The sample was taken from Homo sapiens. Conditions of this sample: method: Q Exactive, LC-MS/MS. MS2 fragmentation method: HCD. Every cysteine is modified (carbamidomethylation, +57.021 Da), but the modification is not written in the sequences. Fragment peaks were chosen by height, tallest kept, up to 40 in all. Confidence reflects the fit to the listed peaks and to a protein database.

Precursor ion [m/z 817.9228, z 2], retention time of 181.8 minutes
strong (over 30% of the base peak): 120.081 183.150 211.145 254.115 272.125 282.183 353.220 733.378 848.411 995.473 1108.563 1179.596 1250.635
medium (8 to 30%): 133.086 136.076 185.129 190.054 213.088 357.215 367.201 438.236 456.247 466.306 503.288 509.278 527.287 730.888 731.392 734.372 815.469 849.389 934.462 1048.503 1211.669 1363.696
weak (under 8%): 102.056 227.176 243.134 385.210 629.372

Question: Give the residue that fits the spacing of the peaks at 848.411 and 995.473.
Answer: The gap comes to 147.062. The residue that fits is phenylalanine (F), residue mass 147.068.

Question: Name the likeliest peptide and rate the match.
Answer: SSPIAAIFDTENLEK 99%

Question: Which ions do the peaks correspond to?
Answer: 102.056: immonium E | 120.081: immonium F | 183.150: int PI-CO | 185.129: int IA | 211.145: int PI | 243.134: int LE | 254.115: b3-H2O | 272.125: b3 | 282.183: int PIA | 353.220: int PIAA | 357.215: a4 | 367.201: b4-H2O | 385.210: b4 | 438.236: b5-H2O | 456.247: b5 | 466.306: int PIAAI | 503.288: y4 | 509.278: b6-H2O | 527.287: b6 | 730.888: y13²⁺ | 731.392: y13²⁺ 13C | 733.378: y6 | 848.411: y7 | 995.473: y8 | 1108.563: y9 | 1179.596: y10 | 1250.635: y11